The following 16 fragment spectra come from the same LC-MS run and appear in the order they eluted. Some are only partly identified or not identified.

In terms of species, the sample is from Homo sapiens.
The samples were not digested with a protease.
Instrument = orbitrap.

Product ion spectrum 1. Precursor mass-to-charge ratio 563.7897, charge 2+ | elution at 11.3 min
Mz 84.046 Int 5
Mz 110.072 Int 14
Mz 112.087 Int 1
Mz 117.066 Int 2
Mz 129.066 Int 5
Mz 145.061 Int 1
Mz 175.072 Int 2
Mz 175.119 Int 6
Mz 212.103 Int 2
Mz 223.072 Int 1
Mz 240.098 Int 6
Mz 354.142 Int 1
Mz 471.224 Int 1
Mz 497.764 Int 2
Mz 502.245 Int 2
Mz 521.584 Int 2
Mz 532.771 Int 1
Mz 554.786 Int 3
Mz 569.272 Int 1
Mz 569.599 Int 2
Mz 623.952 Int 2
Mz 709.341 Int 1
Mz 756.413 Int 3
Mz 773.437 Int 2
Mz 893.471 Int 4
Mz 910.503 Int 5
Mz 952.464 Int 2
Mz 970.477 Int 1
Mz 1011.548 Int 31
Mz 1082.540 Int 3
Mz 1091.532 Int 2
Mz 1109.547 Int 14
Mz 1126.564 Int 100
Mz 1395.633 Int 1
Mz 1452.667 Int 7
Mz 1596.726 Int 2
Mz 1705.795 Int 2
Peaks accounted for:
84.046	imm(Q-NH3)
110.072	imm(H)
112.087	imm(R-NH3)
175.119	y1
354.142	b3
497.764	y9-NH3++
554.786	p-H2O++
756.413	y7-NH3
773.437	y7
893.471	y8-NH3
910.503	y8
952.464	b9
1011.548	y9
Suggested sequence: DTHGQVGTRR, good
PTMs: none; Calculated mass: 1125.5639 Da; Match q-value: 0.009; Residues the ladder does not order: G4-R9

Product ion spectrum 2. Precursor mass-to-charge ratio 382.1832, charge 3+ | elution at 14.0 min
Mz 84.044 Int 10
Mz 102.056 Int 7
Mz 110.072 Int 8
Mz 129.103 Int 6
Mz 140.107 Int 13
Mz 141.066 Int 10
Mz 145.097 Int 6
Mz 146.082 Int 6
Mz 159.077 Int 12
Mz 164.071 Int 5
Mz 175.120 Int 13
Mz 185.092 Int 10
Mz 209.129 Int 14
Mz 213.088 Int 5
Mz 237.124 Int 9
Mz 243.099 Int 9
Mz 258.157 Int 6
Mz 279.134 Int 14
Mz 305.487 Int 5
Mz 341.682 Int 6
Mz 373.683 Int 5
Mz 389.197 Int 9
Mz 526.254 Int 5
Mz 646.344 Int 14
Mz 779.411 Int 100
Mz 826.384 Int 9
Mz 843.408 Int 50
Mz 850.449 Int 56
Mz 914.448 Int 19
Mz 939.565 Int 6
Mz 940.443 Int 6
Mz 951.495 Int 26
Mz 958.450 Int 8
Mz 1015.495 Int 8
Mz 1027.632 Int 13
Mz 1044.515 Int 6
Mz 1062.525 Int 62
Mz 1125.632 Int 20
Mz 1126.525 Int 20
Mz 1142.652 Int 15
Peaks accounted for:
84.044	imm(E-H2O)
102.056	a1
110.072	imm(H)
175.120	y1
213.088	b2-H2O
258.157	y2-CH4SO
305.487	y7+++
341.682	y5-CH4SO++
373.683	y5++
389.197	y3-CH4SO
526.254	y4-CH4SO
779.411	y6-CH4SO
826.384	y6-NH3
843.408	y6
850.449	y7-CH4SO
914.448	y7
951.495	y8-CH4SO
1015.495	y8
Suggested sequence: ETAPRHMM[Oxidation]R, tentative or ETAPRHM[Oxidation]MR, tentative
The fragments leave the site open.

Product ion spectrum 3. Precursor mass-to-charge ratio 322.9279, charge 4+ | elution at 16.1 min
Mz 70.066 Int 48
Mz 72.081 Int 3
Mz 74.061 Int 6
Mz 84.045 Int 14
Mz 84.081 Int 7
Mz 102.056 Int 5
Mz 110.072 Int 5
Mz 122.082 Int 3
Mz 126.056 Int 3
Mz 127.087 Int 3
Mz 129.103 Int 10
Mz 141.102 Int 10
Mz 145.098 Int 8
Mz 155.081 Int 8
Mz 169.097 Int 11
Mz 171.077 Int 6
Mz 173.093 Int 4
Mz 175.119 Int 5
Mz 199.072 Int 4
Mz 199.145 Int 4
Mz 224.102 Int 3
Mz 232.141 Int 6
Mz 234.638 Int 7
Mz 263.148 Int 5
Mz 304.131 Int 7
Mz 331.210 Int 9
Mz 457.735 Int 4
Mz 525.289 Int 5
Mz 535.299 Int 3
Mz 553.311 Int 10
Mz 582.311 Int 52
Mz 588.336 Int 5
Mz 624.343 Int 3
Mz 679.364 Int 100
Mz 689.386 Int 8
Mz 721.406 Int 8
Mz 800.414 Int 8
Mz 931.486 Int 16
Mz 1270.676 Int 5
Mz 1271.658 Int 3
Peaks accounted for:
74.061	imm(T)
84.045	imm(Q-NH3)
84.081	imm(K-NH3)
175.119	y1
457.735	y8-NH3++
588.336	y4
689.386	y5
800.414	y6-NH3
931.486	y8
Suggested sequence: QTKGGQTWARR, good
PTMs: none; Calculated mass: 1287.6796 Da; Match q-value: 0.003; Residues the ladder does not order: Q1-K3, G4-Q6, W8-R10

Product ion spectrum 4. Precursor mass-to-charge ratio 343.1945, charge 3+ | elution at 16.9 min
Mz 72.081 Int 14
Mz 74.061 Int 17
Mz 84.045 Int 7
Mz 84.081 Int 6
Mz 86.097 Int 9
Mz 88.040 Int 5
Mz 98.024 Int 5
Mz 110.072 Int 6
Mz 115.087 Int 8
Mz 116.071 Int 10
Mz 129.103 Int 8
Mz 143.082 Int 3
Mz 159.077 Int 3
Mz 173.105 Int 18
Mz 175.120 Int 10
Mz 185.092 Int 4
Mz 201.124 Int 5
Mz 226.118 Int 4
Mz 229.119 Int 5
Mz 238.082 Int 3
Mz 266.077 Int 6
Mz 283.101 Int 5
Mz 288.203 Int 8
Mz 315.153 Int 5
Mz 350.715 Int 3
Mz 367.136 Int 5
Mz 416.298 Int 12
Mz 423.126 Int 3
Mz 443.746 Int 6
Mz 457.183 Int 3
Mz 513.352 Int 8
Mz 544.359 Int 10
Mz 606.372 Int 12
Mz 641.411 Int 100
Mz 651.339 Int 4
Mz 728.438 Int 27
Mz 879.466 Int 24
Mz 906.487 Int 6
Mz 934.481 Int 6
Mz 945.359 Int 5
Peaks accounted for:
84.045	imm(Q-NH3)
84.081	imm(K-NH3)
86.097	imm(L/I)
159.077	internal-AS
175.120	y1
185.092	internal-SP
226.118	internal-PQ
283.101	b3-NH3
288.203	y2
416.298	y3
544.359	y4
641.411	y5
728.438	y6
Suggested sequence: NNASPQKLR, firm
PTMs: none; Calculated mass: 1026.5570 Da; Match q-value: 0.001; Residues the ladder does not order: N1-A3

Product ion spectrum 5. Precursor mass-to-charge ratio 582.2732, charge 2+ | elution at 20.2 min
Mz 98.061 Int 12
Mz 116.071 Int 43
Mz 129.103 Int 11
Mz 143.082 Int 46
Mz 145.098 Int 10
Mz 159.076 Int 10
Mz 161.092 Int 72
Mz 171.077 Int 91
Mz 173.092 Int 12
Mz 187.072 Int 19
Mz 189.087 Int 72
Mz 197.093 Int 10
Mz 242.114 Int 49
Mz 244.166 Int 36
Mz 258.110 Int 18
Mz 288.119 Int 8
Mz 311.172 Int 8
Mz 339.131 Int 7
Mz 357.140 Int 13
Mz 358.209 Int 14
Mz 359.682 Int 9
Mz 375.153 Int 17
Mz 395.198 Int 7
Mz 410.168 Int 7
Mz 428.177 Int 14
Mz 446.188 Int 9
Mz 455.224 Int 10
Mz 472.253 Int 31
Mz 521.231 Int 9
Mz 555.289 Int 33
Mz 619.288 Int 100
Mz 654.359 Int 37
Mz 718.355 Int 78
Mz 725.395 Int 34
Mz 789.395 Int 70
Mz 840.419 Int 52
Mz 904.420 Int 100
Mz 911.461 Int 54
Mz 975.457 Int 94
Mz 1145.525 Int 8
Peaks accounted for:
129.103	y1-H2O
145.098	internal-TA-CO
159.076	internal-AD-CO
161.092	a2
171.077	b2-H2O
173.092	internal-TA
187.072	internal-AD
189.087	b2
242.114	b3-H2O
244.166	y2
258.110	internal-ADA
288.119	internal-TAD
357.140	b4-H2O
358.209	y3
359.682	y6++
375.153	b4
395.198	y7++
428.177	b5-H2O
446.188	b5
455.224	y4-NH3
472.253	y4
555.289	y5-CH4SO
619.288	y5
654.359	y6-CH4SO
718.355	y6
725.395	y7-CH4SO
789.395	y7
840.419	y8-CH4SO
904.420	y8
911.461	y9-CH4SO
975.457	y9
Suggested sequence: STADAVM[Oxidation]NNPK, firm
PTMs: oxidation on M7; Calculated mass: 1162.5288 Da; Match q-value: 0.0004; Residues the ladder does not order: S1-T2, P10-K11

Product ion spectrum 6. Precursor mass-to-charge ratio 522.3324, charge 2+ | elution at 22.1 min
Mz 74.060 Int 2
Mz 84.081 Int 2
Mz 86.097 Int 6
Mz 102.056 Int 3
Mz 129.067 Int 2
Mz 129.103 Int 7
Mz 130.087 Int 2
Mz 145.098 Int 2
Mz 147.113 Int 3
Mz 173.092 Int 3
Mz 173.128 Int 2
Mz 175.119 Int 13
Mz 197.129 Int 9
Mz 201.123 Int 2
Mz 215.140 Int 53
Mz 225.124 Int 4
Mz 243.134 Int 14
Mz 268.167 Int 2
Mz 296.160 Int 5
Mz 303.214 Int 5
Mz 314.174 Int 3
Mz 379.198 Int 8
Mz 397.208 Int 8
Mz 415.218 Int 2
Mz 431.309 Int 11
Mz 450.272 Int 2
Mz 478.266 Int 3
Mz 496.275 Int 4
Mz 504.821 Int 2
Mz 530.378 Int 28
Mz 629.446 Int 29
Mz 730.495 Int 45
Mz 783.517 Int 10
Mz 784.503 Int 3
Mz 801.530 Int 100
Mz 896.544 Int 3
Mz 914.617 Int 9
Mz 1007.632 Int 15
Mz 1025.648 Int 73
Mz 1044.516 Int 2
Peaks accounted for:
74.060	imm(T)
84.081	imm(K-NH3)
86.097	imm(L/I)
102.056	a1
145.098	internal-AT-CO
173.092	internal-AT
173.128	internal-TV-CO
175.119	y1
201.123	internal-TV
215.140	a2
225.124	b2-H2O
243.134	b2
296.160	b3-H2O
303.214	y2
314.174	b3
397.208	b4-H2O
415.218	b4
431.309	y3
496.275	b5-H2O
530.378	y4
629.446	y5
730.495	y6
783.517	y7-H2O
784.503	y7-NH3
801.530	y7
914.617	y8
Suggested sequence: EIATVVKKR, firm
PTMs: none; Calculated mass: 1042.6499 Da; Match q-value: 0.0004; Residues the ladder does not order: none

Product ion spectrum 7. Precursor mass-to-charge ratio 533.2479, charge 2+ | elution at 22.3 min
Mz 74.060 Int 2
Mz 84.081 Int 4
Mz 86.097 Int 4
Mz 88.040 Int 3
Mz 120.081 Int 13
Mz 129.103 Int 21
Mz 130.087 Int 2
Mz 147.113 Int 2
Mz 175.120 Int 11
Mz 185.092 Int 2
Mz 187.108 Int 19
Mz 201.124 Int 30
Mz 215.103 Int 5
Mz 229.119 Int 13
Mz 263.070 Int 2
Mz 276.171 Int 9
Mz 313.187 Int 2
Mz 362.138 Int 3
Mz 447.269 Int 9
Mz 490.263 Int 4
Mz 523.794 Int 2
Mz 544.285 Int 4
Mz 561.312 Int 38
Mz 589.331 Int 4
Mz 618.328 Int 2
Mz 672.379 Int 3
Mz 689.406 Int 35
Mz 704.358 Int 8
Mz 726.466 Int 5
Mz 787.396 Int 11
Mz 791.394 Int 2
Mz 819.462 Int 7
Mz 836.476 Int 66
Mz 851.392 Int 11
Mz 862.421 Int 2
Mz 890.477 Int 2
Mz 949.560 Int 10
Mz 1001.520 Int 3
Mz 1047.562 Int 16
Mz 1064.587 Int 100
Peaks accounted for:
74.060	imm(T)
84.081	imm(K-NH3)
88.040	a1
129.103	y1-H2O
130.087	y1-NH3
147.113	y1
187.108	a2
215.103	b2
362.138	b3
490.263	y4
589.331	y5
704.358	y6
787.396	y7-CH4SO
851.392	y7
Suggested sequence: DVM[Oxidation]DVNTQK, good
PTMs: oxidation on M3; Calculated mass: 1064.4808 Da; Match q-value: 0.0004; Residues the ladder does not order: D1-V2, N6-Q8
Probable co-eluting peptide: DIFKNGSKR, 2+, precursor 532.80. Ions: y1 175.120, b2 229.119, y4 447.269, y5 561.312, b5 618.328, y6 689.406, y7 836.476, b8 890.477, y8 949.560

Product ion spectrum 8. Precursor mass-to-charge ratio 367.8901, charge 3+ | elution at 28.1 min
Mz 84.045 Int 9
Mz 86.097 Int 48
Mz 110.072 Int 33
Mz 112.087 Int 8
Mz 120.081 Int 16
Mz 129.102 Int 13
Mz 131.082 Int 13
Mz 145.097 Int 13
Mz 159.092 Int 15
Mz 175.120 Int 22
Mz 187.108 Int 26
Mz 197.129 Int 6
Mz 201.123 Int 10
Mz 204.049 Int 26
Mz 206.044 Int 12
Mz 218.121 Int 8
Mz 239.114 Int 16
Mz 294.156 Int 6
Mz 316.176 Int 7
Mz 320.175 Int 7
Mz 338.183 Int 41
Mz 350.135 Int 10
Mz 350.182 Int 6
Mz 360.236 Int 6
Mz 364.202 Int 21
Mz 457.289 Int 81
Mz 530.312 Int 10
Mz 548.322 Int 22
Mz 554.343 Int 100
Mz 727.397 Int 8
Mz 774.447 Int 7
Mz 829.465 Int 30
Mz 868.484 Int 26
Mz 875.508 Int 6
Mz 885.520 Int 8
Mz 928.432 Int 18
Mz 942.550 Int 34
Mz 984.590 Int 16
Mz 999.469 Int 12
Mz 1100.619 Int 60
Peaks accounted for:
86.097	imm(L/I)
110.072	imm(H)
112.087	imm(R-NH3)
175.120	y1
197.129	internal-VP
201.123	internal-TV
218.121	b4++
239.114	b2
320.175	b3-H2O
338.183	b3
360.236	y3
457.289	y4
530.312	b5-H2O
548.322	b5
554.343	y5
Suggested sequence: HTVPLPPKGR, firm
PTMs: none; Calculated mass: 1100.6455 Da; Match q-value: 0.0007; Residues the ladder does not order: H1-T2, K8-G9

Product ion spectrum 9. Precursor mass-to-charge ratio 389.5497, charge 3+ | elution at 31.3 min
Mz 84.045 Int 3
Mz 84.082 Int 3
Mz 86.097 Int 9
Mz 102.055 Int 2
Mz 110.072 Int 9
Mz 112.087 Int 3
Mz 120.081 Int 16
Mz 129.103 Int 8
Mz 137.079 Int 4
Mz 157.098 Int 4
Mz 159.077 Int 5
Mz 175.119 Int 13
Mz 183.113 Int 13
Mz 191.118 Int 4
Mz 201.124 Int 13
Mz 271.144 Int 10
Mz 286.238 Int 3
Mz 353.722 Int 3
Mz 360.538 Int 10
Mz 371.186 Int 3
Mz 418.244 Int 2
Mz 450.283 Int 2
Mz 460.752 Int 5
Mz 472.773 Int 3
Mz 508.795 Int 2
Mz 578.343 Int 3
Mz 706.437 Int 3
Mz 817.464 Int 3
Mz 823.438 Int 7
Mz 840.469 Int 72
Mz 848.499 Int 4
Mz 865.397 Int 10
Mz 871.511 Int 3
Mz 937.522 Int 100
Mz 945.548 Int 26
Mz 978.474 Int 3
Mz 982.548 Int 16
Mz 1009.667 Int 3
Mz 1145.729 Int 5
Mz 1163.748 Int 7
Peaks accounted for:
84.045	imm(E-H2O)
84.082	imm(K-NH3)
102.055	imm(E)
112.087	imm(R-NH3)
120.081	imm(F)
157.098	a2
175.119	y1
353.722	y5++
360.538	y8+++
418.244	y6++
450.283	y3
578.343	y4
706.437	y5
817.464	y6-H2O
982.548	y7
Suggested sequence: SPFEKQFKR, firm
PTMs: none; Calculated mass: 1165.6244 Da; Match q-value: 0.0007; Residues the ladder does not order: F7-K8

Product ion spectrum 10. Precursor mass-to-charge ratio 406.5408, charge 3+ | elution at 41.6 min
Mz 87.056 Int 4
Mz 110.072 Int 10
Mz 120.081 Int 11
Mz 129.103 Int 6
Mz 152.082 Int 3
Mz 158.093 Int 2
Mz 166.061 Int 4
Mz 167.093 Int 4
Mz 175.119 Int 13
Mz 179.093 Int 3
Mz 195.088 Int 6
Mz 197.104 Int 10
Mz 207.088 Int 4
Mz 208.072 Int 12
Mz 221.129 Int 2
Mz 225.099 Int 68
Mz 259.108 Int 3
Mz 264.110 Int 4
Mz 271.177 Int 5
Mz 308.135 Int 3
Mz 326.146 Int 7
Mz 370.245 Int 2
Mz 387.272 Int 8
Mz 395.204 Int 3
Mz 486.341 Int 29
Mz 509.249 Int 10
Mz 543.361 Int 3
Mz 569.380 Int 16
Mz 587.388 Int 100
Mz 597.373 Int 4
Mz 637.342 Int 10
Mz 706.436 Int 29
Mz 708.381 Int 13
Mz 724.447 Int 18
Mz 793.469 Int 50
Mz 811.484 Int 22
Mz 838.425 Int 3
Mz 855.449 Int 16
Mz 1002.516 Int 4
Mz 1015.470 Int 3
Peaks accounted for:
87.056	a1
120.081	imm(F)
158.093	y1-NH3
175.119	y1
395.204	y3
509.249	y4
637.342	y5
708.381	y6
838.425	y7-NH3
855.449	y7
1002.516	y8
Suggested sequence: NTFFAKNGYR, firm
PTMs: none; Calculated mass: 1216.5989 Da; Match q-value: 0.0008; Residues the ladder does not order: N1-T2, G8-Y9

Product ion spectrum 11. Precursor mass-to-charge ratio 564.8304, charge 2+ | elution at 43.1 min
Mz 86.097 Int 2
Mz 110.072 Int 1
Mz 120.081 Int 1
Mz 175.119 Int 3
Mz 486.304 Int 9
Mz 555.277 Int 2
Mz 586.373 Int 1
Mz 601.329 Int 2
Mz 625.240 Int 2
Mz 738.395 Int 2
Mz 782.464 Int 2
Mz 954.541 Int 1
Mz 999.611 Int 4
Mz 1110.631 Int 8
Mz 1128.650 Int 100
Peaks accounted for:
86.097	imm(L/I)
175.119	y1
586.373	y5
782.464	y7-NH3
954.541	b9
999.611	y9
1128.650	p
Suggested sequence: ESIGRVLAQR, good
PTMs: none; Calculated mass: 1127.6411 Da; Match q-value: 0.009; Residues the ladder does not order: S2-R5, V6-Q9

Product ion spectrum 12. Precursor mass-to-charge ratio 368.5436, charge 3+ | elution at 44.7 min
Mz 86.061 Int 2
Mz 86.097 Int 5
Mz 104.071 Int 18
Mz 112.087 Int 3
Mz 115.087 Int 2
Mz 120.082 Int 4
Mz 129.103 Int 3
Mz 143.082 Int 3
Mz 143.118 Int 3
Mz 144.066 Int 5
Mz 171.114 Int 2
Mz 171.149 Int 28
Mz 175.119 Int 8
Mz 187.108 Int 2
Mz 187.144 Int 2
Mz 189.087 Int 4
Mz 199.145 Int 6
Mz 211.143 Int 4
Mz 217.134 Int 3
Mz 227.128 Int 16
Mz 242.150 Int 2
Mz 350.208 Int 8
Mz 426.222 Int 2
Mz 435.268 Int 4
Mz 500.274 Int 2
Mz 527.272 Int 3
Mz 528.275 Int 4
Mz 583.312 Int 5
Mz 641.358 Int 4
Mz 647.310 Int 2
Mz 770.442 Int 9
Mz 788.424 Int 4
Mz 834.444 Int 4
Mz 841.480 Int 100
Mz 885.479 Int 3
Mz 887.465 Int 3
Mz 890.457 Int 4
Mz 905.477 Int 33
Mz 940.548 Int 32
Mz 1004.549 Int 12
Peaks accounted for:
112.087	imm(R-NH3)
171.149	a2
175.119	y1
199.145	b2
242.150	internal-VAA
500.274	y3-NH3
647.310	y4-NH3
770.442	y6-CH4SO
834.444	y6
841.480	y7-CH4SO
905.477	y7
940.548	y8-CH4SO
1004.549	y8
Suggested sequence: VVAAVM[Oxidation]WRR, firm
PTMs: oxidation on M6; Calculated mass: 1102.6070 Da; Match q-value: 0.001; Residues the ladder does not order: A4-R8

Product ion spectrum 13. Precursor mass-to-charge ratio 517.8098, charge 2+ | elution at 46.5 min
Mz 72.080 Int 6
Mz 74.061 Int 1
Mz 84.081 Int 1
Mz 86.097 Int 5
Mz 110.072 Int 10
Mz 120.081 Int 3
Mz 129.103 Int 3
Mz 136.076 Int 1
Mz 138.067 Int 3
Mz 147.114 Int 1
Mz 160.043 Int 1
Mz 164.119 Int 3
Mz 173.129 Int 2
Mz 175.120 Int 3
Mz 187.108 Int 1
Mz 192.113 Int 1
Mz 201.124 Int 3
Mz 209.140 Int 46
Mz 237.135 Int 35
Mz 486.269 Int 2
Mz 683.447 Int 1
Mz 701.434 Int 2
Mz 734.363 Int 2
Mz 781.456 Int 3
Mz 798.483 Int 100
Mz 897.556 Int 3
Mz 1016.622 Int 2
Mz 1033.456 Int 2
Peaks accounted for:
72.080	imm(V)
74.061	imm(T)
86.097	imm(L/I)
110.072	imm(H)
173.129	internal-VT-CO
175.120	y1
201.124	internal-VT
209.140	a2
237.135	b2
701.434	y7
781.456	y8-NH3
798.483	y8
897.556	y9
Suggested sequence: HVPGVGLVTR, good
PTMs: none; Calculated mass: 1033.6033 Da; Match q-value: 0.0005; Residues the ladder does not order: G4-T9

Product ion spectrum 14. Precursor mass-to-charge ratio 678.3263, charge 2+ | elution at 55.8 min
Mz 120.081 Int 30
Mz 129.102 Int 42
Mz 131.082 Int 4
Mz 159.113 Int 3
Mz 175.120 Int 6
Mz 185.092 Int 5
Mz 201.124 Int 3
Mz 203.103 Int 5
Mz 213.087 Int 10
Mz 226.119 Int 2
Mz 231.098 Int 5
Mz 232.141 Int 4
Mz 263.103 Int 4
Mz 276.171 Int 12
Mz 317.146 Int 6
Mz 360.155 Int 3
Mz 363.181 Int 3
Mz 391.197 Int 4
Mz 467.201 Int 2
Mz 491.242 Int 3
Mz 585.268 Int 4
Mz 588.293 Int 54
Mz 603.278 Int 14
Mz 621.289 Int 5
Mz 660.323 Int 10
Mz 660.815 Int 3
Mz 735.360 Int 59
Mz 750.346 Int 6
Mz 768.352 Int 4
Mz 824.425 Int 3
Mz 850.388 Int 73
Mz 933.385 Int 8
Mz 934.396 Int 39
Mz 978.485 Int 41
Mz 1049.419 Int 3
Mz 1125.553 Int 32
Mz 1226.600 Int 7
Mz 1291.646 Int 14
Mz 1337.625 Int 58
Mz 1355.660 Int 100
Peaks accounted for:
120.081	imm(F)
175.120	y1
203.103	a2
213.087	b2-H2O
226.119	internal-PQ
231.098	b2
232.141	y2
263.103	internal-DF
276.171	internal-FK
360.155	b3-H2O
363.181	y3
391.197	internal-FKD
491.242	y4
588.293	y5
603.278	b5-H2O
621.289	b5
735.360	y6
750.346	b6-H2O
768.352	b6
850.388	y7
978.485	y8
1125.553	y9
1226.600	y10
Suggested sequence: ETFKDFPQMGR, firm
PTMs: none; Calculated mass: 1354.6340 Da; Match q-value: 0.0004; Residues the ladder does not order: none

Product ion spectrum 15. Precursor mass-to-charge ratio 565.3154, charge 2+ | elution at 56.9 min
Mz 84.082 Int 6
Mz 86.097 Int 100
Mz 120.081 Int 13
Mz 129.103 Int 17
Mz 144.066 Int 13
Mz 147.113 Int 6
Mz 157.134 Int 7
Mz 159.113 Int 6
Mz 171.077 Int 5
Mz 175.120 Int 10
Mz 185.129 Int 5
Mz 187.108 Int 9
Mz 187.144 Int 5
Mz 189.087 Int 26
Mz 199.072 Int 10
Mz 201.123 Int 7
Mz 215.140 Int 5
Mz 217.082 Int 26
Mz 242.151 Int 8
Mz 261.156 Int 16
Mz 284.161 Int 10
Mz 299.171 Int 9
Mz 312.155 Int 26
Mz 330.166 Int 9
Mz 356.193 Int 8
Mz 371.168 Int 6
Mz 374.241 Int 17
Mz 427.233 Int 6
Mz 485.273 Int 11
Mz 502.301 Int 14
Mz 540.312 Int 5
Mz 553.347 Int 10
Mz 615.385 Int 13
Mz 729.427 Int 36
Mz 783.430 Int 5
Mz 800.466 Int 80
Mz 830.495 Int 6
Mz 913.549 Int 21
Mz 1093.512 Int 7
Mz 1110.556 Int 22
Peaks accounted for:
84.082	imm(K-NH3)
86.097	imm(L/I)
129.103	y1-H2O
147.113	y1
157.134	internal-IA-CO
185.129	internal-IA
187.144	internal-TI-CO
189.087	a2
199.072	b2-H2O
215.140	internal-TI
217.082	b2
242.151	internal-IQ
261.156	y2
299.171	internal-IAN
312.155	b3-H2O
330.166	b3
356.193	internal-NIQ
374.241	y3
427.233	internal-ANIQ
485.273	y4-NH3
502.301	y4
615.385	y5
729.427	y6
783.430	y7-NH3
800.466	y7
913.549	y8
Suggested sequence: DTIANIQLNK, firm
PTMs: none; Calculated mass: 1128.6139 Da; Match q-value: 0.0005; Residues the ladder does not order: D1-T2

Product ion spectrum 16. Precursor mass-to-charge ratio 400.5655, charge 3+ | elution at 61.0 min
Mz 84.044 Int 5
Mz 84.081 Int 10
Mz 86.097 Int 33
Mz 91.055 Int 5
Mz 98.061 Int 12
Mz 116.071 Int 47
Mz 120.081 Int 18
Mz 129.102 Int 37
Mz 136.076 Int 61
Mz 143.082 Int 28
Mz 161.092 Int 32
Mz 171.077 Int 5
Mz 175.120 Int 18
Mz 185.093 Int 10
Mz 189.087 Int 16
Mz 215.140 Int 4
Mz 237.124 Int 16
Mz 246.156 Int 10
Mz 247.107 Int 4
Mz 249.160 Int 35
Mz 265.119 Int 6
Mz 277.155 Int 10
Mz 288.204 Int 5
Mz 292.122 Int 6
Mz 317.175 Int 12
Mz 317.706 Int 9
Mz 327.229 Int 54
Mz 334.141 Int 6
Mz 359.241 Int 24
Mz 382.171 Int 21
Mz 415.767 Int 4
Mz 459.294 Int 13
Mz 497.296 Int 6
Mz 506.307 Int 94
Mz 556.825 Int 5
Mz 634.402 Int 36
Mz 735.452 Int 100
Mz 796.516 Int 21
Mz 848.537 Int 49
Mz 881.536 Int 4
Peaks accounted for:
84.081	imm(K-NH3)
86.097	imm(L/I)
120.081	imm(F)
136.076	imm(Y)
161.092	a2
171.077	b2-H2O
175.120	y1
189.087	b2
215.140	internal-LT
237.124	internal-TY-CO
246.156	y2
247.107	internal-TY-H2O
249.160	internal-YL-CO
265.119	internal-TY
277.155	internal-YL
317.706	y5++
334.141	b3-H2O
359.241	y3
415.767	y7-H2O++
497.296	y8-H2O++
506.307	y4
556.825	y9++
634.402	y5
735.452	y6
848.537	y7
Suggested sequence: STYLTKFIAR, firm
PTMs: none; Calculated mass: 1198.6710 Da; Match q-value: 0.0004; Residues the ladder does not order: none